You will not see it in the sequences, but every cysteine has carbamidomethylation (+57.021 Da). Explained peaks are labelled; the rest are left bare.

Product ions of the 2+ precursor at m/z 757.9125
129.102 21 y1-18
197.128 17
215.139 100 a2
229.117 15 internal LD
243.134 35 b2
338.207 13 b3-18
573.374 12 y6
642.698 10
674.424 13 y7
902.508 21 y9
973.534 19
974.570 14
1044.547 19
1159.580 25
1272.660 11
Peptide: EILDAANNTGAAVKK
Conf.: strong, 90%
Other candidates: n/a
Mods: none
Chemical formula: C64H111N19O23
Calculated monoisotopic mass: 1513.8100 Da
Bond coverage: 4 of 14
From protein: Small ribosomal subunit protein uS7 (rpsG, Q97SQ4)
Protein positions: 123-137
Observed mass: 1513.810 Da
Residues the ladder does not order: E1-I2, L3-A6, G10-K15

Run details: Material from Streptococcus pneumoniae TIGR4 was analysed. The study checks for ribosomal protein bL27 and its N-terminal processing in purified 70S ribosomes of Streptococcus pneumoniae. Ribosomes from wild-type TIGR4 are compared with those from a TIGR4 mutant lacking the Prp protease, one run each. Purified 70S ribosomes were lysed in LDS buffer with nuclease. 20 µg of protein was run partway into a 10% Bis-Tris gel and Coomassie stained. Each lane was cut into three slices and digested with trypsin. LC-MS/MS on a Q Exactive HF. The sample: strain: TIGR4; material: purified 70S ribosome; genotype: wild type; extract: in-gel trypsin digest, three gel slices. Digestion: trypsin. Measured on Q Exactive HF.